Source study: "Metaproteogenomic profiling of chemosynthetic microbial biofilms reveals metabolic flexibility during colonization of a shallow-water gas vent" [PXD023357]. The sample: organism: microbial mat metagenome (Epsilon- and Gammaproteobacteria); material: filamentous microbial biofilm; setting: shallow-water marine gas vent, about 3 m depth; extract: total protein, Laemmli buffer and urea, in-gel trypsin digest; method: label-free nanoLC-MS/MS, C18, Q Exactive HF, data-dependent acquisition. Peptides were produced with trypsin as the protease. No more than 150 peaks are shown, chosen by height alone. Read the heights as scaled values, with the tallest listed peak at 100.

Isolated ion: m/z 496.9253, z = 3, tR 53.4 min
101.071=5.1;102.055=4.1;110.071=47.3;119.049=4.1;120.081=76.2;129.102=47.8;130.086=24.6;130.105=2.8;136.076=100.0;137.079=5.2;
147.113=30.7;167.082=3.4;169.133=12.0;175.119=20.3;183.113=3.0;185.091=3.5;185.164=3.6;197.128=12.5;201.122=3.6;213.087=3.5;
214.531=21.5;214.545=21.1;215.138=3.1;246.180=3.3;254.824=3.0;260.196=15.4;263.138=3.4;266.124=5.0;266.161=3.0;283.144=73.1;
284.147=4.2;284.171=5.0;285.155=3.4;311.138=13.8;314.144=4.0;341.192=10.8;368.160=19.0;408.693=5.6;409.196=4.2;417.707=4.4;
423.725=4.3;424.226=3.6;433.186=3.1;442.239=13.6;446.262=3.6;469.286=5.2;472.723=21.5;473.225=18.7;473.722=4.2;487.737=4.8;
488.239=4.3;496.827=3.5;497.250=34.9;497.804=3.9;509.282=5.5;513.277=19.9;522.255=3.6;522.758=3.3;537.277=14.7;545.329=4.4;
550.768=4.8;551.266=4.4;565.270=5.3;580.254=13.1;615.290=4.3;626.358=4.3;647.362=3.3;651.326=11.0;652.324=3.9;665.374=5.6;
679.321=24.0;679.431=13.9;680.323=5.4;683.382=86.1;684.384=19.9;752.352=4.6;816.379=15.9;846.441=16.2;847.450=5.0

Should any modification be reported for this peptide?
No modification to report.

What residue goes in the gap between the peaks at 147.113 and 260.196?
Between the peaks lies a gap of 113.083, matching leucine or isoleucine (L/I), for which the residue mass is 113.084.

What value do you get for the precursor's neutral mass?
(m/z − 1.00728) × 3 = 1487.754 Da.

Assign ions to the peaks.
147.113 is y1; 260.196 is y2; 446.262 is y4; 545.329 is y5; 580.254 is b4; 679.321 is b5; 816.379 is b6; 408.693 is b6^2; 472.723 is b7^2; 522.255 is b8^2; 550.768 is b9^2; 615.290 is b10^2; 129.102 is y1-H2O; 130.086 is y1-NH3; 651.326 is a5; 285.155 is internal QVG; 101.071 is imm. Q; 102.055 is imm. E; 110.071 is imm. H; 136.076 is imm. Y; 130.105 is y1-H2O isotope; 137.079 is imm. Y isotope; 409.196 is b6^2 isotope; 473.225 is b7^2 isotope; 473.722 is b7^2 2nd isotope; 522.758 is b8^2 isotope; 551.266 is b9^2 isotope; 652.324 is a5 isotope; 680.323 is b5 isotope

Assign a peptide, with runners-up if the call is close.
RMEYVHQVGELK
Conf.: near certain, 99%
Competing matches: n/a

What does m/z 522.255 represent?
The peak at m/z 522.255 comes from b8^2, that is, the first 8 residues (RMEYVHQV), charge 2+.

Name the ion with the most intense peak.
m/z 136.076: imm. Y, the immonium ion of tyrosine.

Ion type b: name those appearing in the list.
b4, b5, b6, b7, b8, b9 and b10.